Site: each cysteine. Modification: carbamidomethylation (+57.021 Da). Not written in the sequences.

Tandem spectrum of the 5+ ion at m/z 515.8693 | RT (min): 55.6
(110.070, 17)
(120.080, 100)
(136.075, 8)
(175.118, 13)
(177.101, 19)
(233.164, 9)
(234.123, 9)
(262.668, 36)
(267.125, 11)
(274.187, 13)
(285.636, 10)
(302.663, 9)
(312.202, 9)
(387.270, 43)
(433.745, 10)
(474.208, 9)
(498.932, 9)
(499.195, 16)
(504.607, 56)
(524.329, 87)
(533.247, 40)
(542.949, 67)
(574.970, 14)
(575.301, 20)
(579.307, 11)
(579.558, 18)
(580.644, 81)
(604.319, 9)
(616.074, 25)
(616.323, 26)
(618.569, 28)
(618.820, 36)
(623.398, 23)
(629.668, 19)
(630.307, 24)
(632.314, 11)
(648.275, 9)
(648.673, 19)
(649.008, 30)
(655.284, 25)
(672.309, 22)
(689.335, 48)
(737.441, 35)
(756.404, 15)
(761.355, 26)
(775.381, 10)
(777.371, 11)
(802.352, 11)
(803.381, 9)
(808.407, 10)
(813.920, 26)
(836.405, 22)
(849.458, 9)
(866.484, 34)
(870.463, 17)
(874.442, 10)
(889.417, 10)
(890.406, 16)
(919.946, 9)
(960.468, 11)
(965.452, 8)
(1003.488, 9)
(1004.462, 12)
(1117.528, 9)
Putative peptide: NFRDVGFLDNRDFIENVHLVR 0.99
Modified residues: none
Calculated monoisotopic mass: 2574.3092 Da
Precursor mass error: +0.4 ppm
Backbone bonds with an ion: 13 of 20
Precursor neutral mass: 2574.310 Da
Peak assignments:
120.080 → Imm-F
524.329 → y4
580.644 → y14^3
542.949 → y13^3
504.607 → y12^3
689.335 → b6
387.270 → y3
533.247 → b4
262.668 → y4^2
737.441 → y6
866.484 → y7
649.008 → y16^3+i
813.920 → y13^2
623.398 → y5
672.309 → b6-17
836.405 → b7
629.668 → y15^3
648.673 → y16^3
110.070 → Imm-H
870.463 → y14^2
756.404 → y12^2
175.118 → y1
274.187 → y2
632.314 → b5
267.125 → b4^2
433.745 → y7^2
808.407 → a7
234.123 → a2
312.202 → y5^2
849.458 → y7-17
604.319 → a5
919.946 → b15^2

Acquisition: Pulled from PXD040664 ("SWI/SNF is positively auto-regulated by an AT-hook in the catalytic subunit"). Taxon: Saccharomyces cerevisiae. Protease for the digest: trypsin. Mass spectrometer: LTQ Orbitrap Elite. Fragmentation method: HCD.